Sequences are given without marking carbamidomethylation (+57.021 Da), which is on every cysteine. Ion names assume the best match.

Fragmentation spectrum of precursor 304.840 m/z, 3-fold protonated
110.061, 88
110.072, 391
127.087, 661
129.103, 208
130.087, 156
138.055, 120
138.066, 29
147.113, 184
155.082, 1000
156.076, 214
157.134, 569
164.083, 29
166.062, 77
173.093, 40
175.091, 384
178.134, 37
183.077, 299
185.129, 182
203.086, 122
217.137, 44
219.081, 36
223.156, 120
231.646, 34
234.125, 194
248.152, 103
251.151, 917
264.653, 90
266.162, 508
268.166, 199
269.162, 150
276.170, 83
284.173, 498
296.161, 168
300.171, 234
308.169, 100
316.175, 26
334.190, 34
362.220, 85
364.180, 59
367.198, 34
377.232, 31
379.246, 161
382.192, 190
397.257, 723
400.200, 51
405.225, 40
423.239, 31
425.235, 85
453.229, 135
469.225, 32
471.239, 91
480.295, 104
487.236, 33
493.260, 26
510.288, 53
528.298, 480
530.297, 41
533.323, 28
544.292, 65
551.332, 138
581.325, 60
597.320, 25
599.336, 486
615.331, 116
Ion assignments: 147.113 y1, 284.173 y2, 397.257 y3, 528.298 y4, 264.653 y4++, 599.336 y5, 300.171 y5++, 129.103 y1-H2O, 130.087 y1-NH3, 266.162 y2-H2O, 379.246 y3-H2O, 510.288 y4-H2O, 183.077 b2-H2O, 296.161 b3-H2O, 367.198 b4-H2O, 173.093 a2, 382.192 int. MLH, 453.229 int. AMLH, 110.072 immonium H
Peptide: EAIAMLHK (0.90)
Mods: none | Chemical formula: C40H69N11O11S | Calculated monoisotopic mass: 911.4899 Da | Source protein: Cohesin subunit SA-2 (STAG2, Q8N3U4) | Protein positions: 968-975 | Protein's organism: Homo sapiens | Precursor neutral mass: 911.498 Da | Order not fixed by the main ion series: E1-I3

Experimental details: The origin of the sample is Homo sapiens. enzyme=trypsin. Dissociation method: HCD.